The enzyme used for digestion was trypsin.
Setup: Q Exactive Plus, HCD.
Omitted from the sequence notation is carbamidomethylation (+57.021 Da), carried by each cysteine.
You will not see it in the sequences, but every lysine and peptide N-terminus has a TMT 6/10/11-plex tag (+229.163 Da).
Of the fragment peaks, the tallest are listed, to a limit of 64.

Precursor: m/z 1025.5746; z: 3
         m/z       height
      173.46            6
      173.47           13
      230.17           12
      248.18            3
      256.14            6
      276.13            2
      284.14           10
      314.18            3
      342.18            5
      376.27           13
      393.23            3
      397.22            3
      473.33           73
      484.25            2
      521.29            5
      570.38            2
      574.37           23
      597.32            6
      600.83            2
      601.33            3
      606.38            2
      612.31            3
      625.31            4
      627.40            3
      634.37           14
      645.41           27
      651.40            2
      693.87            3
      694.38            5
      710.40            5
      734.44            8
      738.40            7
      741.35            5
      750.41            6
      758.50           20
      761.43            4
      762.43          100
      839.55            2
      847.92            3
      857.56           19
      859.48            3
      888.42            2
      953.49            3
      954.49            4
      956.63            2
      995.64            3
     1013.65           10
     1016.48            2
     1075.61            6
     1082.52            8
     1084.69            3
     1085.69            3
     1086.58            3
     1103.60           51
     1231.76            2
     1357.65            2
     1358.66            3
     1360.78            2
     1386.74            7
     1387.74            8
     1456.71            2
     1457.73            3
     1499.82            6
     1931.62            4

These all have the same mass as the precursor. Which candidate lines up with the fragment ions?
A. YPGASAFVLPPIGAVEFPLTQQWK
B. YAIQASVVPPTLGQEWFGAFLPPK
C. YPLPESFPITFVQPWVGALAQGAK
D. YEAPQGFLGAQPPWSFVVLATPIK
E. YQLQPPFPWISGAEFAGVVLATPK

Choose E, YQLQPPFPWISGAEFAGVVLATPK.

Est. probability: 99%
Ion assignments: [(376.27, "y1"), (473.33, "y2"), (574.37, "y3"), (645.41, "y4"), (758.50, "y5"), (857.56, "y6"), (956.63, "y7"), (1013.65, "y8"), (1084.69, "y9"), (1231.76, "y10"), (393.23, "b1"), (521.29, "b2"), (634.37, "b3"), (762.43, "b4"), (859.48, "b5"), (1103.60, "b7"), (1386.74, "b9"), (1499.82, "b10"), (627.40, "y4-H2O"), (839.55, "y6-H2O"), (995.64, "y8-H2O"), (1086.58, "b7-NH3"), (606.38, "a3"), (734.44, "a4"), (1075.61, "a7"), (256.14, "int(PW-CO)"), (276.13, "int(FAG)"), (284.14, "int(PW)"), (342.18, "int(PPF)"), (397.22, "int(PWI)"), (484.25, "int(PWIS)"), (612.31, "int(PWISGA)"), (625.31, "int(PPFPW)"), (738.40, "int(PPFPWI)"), (230.17, "intact tag"), (1085.69, "y9 13C"), (1387.74, "b9 13C")]